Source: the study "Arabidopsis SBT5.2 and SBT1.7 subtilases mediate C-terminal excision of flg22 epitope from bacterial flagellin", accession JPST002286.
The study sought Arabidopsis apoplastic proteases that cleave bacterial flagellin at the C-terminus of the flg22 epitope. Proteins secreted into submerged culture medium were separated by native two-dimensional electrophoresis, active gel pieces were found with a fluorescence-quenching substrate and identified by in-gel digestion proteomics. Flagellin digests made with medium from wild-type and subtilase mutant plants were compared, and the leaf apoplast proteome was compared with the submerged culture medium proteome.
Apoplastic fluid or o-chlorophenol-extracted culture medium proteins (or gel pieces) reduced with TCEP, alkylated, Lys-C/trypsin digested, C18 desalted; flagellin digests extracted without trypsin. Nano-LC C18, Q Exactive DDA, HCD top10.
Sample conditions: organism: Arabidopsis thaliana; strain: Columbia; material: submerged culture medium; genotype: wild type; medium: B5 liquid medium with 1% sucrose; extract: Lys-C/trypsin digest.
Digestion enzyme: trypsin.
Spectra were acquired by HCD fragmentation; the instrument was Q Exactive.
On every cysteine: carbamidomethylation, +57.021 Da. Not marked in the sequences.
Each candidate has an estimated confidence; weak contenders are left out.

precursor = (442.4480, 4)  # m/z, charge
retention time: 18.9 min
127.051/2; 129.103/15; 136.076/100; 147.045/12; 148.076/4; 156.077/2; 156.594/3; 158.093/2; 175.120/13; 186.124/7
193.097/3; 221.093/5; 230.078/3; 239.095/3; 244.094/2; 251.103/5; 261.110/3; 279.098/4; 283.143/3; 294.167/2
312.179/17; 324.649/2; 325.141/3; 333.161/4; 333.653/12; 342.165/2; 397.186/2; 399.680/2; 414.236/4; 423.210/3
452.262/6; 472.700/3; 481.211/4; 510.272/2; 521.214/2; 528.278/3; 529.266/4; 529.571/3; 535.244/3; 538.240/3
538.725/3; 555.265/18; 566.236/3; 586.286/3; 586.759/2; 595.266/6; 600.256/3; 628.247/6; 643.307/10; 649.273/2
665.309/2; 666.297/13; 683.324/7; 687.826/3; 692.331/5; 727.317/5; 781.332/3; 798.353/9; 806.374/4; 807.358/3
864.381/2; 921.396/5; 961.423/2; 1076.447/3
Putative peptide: YGGDGKLDYDQNEHR
Assignment confidence: 99%
PTMs: none; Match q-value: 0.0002; Observed mass: 1765.763 Da
Ion assignments:
127.051/2 (unassigned); 129.103/15 (unassigned); 136.076/100 (imm. Y); 147.045/12 (unassigned); 148.076/4 (unassigned); 156.077/2 (unassigned); 156.594/3 (y2^2+); 158.093/2 (y1-NH3); 175.120/13 (y1); 186.124/7 (internal GK)
193.097/3 (a2); 221.093/5 (b2); 230.078/3 (internal GGD); 239.095/3 (unassigned); 244.094/2 (internal DQ); 251.103/5 (internal DY-CO); 261.110/3 (unassigned); 279.098/4 (internal DY); 283.143/3 (unassigned); 294.167/2 (y2-H2O)
312.179/17 (y2); 324.649/2 (unassigned); 325.141/3 (unassigned); 333.161/4 (y5-H2O^2+); 333.653/12 (y5-NH3^2+); 342.165/2 (y5^2+); 397.186/2 (unassigned); 399.680/2 (y6^2+); 414.236/4 (internal DGKL); 423.210/3 (y3-H2O)
452.262/6 (unassigned); 472.700/3 (y7-NH3^2+); 481.211/4 (y7^2+); 510.272/2 (unassigned); 521.214/2 (unassigned); 528.278/3 (unassigned); 529.266/4 (unassigned); 529.571/3 (unassigned); 535.244/3 (y14^3+); 538.240/3 (y4-NH3)
538.725/3 (y8^2+); 555.265/18 (y4); 566.236/3 (unassigned); 586.286/3 (unassigned); 586.759/2 (y9-NH3^2+); 595.266/6 (y9^2+); 600.256/3 (unassigned); 628.247/6 (unassigned); 643.307/10 (unassigned); 649.273/2 (unassigned)
665.309/2 (y5-H2O); 666.297/13 (y5-NH3); 683.324/7 (y5); 687.826/3 (y11^2+); 692.331/5 (unassigned); 727.317/5 (unassigned); 781.332/3 (y6-NH3); 798.353/9 (y6); 806.374/4 (b8); 807.358/3 (unassigned)
864.381/2 (unassigned); 921.396/5 (unassigned); 961.423/2 (y7); 1076.447/3 (y8)